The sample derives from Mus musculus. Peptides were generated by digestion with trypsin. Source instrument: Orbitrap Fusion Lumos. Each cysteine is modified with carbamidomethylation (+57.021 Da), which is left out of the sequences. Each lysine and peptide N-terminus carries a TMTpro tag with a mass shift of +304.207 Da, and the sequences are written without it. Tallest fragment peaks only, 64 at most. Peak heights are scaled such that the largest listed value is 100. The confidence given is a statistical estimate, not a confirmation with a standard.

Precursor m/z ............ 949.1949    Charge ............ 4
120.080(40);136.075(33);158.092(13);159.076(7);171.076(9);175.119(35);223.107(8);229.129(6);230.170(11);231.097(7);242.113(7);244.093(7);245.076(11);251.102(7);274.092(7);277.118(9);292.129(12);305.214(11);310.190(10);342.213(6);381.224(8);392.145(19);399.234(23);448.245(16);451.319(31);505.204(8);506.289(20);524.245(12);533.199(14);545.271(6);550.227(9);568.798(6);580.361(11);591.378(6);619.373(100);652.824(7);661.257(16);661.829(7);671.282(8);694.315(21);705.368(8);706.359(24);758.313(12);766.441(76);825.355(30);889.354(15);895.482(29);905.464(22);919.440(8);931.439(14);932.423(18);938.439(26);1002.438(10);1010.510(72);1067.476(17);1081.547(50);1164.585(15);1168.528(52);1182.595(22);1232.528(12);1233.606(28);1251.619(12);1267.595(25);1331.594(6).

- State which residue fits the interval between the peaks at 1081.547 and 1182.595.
  The two peaks differ by 101.048; this matches threonine (T), residue mass 101.048.

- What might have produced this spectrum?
  SNLFEDATSALVTGQSYENMVTEIMSM[Oxidation]GYER
How sure: 99%

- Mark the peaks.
  y1 at 175.119; y4 at 524.245; y5 at 671.282; y6 at 758.313; y7 at 889.354; y8 at 1002.438; y10 at 1232.528; y11 at 1331.594; b2 at 506.289; b3 at 619.373; b4 at 766.441; b5 at 895.482; b6 at 1010.510; b7 at 1081.547; b8 at 1182.595; y1-NH3 at 158.092; y6-CH4SO at 694.315; y7-CH4SO at 825.355; y8-CH4SO at 938.439; y9-CH4SO at 1067.476; y10-CH4SO at 1168.528; y11-CH4SO at 1267.595; b8-H2O at 1164.585; b9-H2O at 1251.619; a3 at 591.378; SA internal at 159.076; SY-CO internal at 223.107; TE internal at 231.097; EN internal at 244.093; ED internal at 245.076; SY internal at 251.102; FE internal at 277.118; FED internal at 392.145; imm(F) at 120.080; imm(Y) at 136.075; cleaved tag at 305.214

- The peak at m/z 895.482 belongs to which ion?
  The ion at m/z 895.482 is b5, corresponding to the first 5 residues (SNLFE), charge 1+.

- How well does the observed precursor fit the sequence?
  By calculation the m/z is 949.1946, which means an error of +0.3 ppm.

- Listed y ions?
  y1, y4, y5, y6, y7, y8, y10 and y11.

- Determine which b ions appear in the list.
  b2, b3, b4, b5, b6, b7 and b8.